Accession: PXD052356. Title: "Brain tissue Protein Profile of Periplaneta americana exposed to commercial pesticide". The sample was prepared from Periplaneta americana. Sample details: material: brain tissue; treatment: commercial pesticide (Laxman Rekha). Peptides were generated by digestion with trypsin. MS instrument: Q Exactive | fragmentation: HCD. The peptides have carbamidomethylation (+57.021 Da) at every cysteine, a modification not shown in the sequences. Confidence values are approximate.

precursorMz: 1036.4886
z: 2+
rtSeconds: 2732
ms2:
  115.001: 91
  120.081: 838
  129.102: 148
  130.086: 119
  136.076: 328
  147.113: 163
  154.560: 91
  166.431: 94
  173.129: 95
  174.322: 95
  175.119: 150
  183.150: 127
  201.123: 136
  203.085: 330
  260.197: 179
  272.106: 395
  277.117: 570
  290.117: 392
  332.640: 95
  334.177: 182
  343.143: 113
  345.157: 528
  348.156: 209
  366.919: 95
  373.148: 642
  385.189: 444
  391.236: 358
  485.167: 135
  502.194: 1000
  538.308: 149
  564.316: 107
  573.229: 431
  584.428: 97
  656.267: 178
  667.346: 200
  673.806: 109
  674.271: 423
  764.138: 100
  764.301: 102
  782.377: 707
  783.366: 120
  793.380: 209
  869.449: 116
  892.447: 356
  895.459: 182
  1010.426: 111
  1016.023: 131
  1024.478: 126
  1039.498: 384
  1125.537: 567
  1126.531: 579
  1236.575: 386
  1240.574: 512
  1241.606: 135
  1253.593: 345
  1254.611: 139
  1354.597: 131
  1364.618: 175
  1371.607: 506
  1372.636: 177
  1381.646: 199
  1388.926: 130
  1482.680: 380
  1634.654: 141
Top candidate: QNFEATQQTEIDEFMLK
Confidence in the match: near certain, 99%
Formula: C90H138N22O32S
Error: +2.8 ppm
Explained intensity: 50%
Bonds covered: 10 of 16
From protein: Enolase (A0A2P0XIF0)
Stretches of unproven order: Q1-T6, T9-E10
Peak identities: {"b4-NH3": 502.19, "imm. F": 120.08, "y6": 782.38, "b3-NH3": 373.15, "y9 iso1": 1126.53, "int FE": 277.12, "y9": 1125.54, "b5-NH3": 573.23, "b6-NH3": 674.27, "y10-NH3": 1236.58, "y3": 391.24, "y10": 1253.59, "int FEA": 348.16, "y5": 667.35, "y11": 1381.65, "y7": 895.46, "y2": 260.20, "y11-NH3": 1364.62, "y1": 147.11, "y4": 538.31, "y1-H2O": 129.10, "y1-NH3": 130.09}